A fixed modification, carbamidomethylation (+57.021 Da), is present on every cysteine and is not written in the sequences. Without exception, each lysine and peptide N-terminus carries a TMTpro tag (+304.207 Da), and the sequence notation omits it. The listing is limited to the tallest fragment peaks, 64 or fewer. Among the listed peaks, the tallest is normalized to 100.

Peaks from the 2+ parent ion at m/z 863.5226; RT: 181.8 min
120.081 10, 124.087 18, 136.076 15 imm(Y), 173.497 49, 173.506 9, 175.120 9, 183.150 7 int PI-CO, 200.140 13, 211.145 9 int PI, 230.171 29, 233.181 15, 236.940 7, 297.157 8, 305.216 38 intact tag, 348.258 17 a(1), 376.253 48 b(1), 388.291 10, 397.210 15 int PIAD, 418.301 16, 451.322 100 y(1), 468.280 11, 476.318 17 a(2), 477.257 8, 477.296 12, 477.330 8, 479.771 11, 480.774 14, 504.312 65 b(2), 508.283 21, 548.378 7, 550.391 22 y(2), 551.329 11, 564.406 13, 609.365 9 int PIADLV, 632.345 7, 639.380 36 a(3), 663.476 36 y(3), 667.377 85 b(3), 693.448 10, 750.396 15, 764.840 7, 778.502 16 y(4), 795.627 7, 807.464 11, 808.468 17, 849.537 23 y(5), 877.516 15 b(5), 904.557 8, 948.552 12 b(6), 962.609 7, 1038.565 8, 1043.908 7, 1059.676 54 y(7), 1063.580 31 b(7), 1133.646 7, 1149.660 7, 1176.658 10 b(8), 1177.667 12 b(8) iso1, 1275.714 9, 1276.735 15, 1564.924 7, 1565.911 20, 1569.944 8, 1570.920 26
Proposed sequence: AQYPIADLVK (near certain, 99%)
Formula: C68[13C]14H134N14[15N]4O21 | Monoisotopic mass: 1725.0322 Da | Precursor error: -0.9 ppm | Share of listed intensity explained: 58% | Bonds covered: 8 of 9 | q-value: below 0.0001 | Precursor neutral mass: 1725.031 Da

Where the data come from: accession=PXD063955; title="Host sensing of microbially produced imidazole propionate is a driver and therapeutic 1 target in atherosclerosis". Origin (species): Mus musculus. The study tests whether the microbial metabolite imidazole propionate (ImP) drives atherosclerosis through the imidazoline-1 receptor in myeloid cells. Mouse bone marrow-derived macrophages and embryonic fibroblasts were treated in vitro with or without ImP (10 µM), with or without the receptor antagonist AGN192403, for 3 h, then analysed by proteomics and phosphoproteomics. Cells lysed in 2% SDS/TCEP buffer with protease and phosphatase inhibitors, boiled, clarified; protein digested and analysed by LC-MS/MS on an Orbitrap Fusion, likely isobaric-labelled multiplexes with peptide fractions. Enzymatic digestion was performed using trypsin. Instrument: Orbitrap Fusion (fragmentation by HCD).